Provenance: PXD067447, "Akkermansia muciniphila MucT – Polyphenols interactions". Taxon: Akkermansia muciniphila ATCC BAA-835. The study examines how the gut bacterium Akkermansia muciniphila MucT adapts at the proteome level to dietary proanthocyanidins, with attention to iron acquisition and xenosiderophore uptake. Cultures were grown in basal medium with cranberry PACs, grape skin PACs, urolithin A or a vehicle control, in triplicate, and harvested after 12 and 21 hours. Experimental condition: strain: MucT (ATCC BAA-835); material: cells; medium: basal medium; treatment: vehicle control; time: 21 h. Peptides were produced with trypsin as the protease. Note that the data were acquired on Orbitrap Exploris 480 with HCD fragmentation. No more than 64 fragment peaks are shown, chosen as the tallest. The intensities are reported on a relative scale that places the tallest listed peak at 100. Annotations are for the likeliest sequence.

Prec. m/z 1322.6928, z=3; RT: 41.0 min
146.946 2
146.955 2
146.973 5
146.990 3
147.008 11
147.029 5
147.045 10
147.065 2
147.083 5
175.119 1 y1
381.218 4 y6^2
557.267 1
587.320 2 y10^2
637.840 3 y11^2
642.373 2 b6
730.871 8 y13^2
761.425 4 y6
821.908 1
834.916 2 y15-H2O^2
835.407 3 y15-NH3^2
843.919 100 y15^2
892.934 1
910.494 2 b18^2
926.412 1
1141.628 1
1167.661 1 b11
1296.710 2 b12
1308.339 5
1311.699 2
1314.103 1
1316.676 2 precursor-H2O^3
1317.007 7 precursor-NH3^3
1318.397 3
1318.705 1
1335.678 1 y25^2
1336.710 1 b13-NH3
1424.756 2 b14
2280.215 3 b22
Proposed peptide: RLMGLAPVSLEEGAPANLVVFDPEGETPVTDETLRSR
Certainty: 0.90
Elemental formula: C172H281N47O58S | Theoretical neutral mass: 3965.0204 Da | Matched intensity: 71% | Cleavages seen: 11 of 36 | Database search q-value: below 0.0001 | Measured neutral mass: 3965.057 Da | Order not fixed by the main ion series: R1-A6, P7-E11, G13-A14, P15-L18, V19-D22, P23-E24, G25-E26, P28-D31, E32-S36